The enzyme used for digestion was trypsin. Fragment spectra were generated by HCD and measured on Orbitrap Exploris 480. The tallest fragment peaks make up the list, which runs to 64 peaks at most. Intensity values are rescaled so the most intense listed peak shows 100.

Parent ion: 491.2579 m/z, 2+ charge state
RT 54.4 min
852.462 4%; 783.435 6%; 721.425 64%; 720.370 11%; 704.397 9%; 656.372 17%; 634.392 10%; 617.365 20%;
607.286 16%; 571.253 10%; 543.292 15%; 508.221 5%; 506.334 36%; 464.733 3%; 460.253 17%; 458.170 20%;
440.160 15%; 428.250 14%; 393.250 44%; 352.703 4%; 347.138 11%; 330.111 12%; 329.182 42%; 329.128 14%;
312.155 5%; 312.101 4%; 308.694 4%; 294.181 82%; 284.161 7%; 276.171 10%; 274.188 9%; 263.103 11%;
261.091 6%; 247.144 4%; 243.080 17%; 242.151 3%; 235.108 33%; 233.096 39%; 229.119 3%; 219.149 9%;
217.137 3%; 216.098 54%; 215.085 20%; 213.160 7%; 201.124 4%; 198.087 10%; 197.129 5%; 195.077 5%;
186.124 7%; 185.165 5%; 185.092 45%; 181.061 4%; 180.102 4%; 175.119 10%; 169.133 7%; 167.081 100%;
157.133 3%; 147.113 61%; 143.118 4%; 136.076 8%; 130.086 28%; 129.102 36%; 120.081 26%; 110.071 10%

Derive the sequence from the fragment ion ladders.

A neutral mass of 980.501 Da follows from the precursor at m/z 491.2579 with charge 2+.

Reading from the C-terminal end, the y series starts at water plus a proton (19.018):
y1 147.113: +128.095 = K
y2 294.181: +147.068 = F
y3 393.250: +99.069 = V
y4 506.334: +113.084 = L/I
y5 634.392: +128.058 = Q
y6 721.425: +87.033 = S
y7 852.462: +131.037 = M
Delta mass, final y ion to intact peptide (MH+): 129.05 = E

The peptide that matches is EMSQIVFK, with a calculated mass of 980.500 Da. Telling L from I takes more than these masses.

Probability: 0.99
Ions assigned: y1 147.113, y2 294.181, y3 393.250, y4 506.334, y5 634.392, y6 721.425, y7 852.462, b2 261.091, y1-H2O 129.102, y1-NH3 130.086, y2-H2O 276.171, y5-NH3 617.365, y6-NH3 704.397, y6-NH3++ 352.703, b2-H2O 243.080, b3-H2O 330.111, b4-H2O 458.170, b5-H2O 571.253, a2 233.096, IV-CO internal 185.165, SQ-H2O internal 198.087, IV internal 213.160, SQ internal 216.098, VF-CO internal 219.149, QI internal 242.151, VF internal 247.144, MSQ-H2O internal 329.128, SQI internal 329.182, MSQ internal 347.138, SQIV internal 428.250, imm. F 120.081